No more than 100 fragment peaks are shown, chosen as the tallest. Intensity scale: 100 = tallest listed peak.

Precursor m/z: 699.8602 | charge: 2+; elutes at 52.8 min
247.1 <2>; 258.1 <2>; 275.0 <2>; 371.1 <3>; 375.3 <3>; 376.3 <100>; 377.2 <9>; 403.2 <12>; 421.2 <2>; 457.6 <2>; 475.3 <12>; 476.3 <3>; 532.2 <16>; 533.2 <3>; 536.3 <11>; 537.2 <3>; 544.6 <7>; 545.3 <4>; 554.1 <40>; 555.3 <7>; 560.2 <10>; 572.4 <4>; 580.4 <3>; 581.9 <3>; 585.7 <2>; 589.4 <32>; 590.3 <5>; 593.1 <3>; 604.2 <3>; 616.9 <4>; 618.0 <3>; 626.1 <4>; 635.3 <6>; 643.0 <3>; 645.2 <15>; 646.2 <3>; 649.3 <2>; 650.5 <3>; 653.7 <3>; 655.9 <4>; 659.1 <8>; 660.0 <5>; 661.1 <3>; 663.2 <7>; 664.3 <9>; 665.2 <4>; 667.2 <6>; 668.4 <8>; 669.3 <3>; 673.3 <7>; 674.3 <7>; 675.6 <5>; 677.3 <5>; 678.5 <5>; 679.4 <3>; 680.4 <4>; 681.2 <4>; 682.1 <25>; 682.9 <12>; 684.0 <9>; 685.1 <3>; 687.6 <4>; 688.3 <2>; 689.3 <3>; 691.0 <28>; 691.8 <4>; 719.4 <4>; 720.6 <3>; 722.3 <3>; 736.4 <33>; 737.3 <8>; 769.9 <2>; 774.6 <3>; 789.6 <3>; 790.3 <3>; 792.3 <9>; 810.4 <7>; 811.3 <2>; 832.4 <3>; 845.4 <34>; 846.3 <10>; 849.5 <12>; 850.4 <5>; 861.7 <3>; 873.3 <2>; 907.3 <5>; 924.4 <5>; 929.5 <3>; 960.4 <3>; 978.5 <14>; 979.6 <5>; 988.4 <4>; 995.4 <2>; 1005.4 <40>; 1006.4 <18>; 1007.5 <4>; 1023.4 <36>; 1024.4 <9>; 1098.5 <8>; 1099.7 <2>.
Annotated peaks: 376.3 is y1, 554.1 is y7²⁺, 1005.4 is b8-H2O, 1023.4 is b8, 736.4 is y4, 589.4 is y3, 691.0 is p-H2O²⁺, 532.2 is b4-H2O, 645.2 is b5-H2O, 978.5 is y6, 475.3 is y2, 849.5 is y5, 403.2 is b3-H2O, 377.2 is y1 M+1, 1024.4 is b8 M+1, 792.3 is b6-H2O, 737.3 is y4 M+1, 663.2 is b5, 810.4 is b6, 590.3 is y3 M+1, 924.4 is b7, 907.3 is b7-NH3, 979.6 is y6 M+1, 850.4 is y5 M+1, 572.4 is y3-NH3, 832.4 is y5-NH3, 476.3 is y2 M+1, 811.3 is b6 M+1, 421.2 is b3
Suggested sequence: EYQELM(+15.99)NVK(+229.16), probability 99%
Elemental formula: C58[13C]4H100N13[15N]O20S
Theoretical neutral mass: 1397.7064 Da
Mass error: -0.4 ppm
Explained intensity: 56%
Bonds covered: 7 of 8
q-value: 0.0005
Residues whose order the peaks leave open: E1-Y2

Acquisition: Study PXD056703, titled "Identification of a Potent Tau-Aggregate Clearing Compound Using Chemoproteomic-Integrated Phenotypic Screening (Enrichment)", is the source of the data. Species: Homo sapiens. Sample details: strain: SH-SY5Y; material: cell lysate; extract: streptavidin enrichment of probe-labelled proteins. Peptides were generated by digestion with trypsin. Fragmentation: CID; instrument: Orbitrap Fusion Lumos. Fragment tolerance: 0.5 m/z.